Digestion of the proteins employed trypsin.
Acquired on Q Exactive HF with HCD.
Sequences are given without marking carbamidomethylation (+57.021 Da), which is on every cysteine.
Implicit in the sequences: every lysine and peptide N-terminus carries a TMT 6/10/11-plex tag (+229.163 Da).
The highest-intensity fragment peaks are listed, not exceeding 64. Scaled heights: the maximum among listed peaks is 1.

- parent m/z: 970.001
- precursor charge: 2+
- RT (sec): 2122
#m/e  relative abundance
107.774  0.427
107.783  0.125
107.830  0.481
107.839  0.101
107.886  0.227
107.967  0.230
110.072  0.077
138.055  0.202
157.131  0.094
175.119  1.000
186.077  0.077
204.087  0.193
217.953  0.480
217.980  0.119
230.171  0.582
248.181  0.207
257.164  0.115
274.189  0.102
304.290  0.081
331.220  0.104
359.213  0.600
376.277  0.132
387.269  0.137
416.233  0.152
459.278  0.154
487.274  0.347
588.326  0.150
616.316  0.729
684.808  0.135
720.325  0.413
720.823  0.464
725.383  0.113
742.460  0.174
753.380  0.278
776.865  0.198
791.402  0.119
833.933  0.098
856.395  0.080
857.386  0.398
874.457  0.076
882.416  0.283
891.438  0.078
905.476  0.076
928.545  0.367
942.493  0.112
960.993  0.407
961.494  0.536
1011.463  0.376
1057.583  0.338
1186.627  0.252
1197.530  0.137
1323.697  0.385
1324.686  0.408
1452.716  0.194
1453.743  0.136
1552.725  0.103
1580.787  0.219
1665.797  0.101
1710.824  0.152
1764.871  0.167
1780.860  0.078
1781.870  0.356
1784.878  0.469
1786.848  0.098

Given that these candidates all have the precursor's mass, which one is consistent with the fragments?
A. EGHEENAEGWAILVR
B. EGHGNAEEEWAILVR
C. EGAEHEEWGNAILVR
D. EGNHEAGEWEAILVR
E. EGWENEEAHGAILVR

EGAEHEEWGNAILVR, labeled C.

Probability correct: 99%
Fragment ions: 110.072 -> immonium H | 175.119 -> y1 | 230.171 -> tag ion | 257.164 -> y2-NH3 | 274.189 -> y2 | 331.220 -> a1 | 359.213 -> b1 | 387.269 -> y3 | 416.233 -> b2 | 459.278 -> a3 | 487.274 -> b3 | 616.316 -> b4 | 684.808 -> b10(2+) | 720.325 -> b11(2+) | 720.823 -> b11(2+)+i | 725.383 -> a5 | 742.460 -> y7 | 753.380 -> b5 | 776.865 -> b12(2+) | 882.416 -> b6 | 928.545 -> y8 | 960.993 -> prec-H2O(2+) | 961.494 -> prec-NH3(2+) | 1011.463 -> b7 | 1057.583 -> y9 | 1186.627 -> y10 | 1197.530 -> b8 | 1323.697 -> y11 | 1452.716 -> y12 | 1552.725 -> b12 | 1580.787 -> y14 | 1665.797 -> b13 | 1764.871 -> b14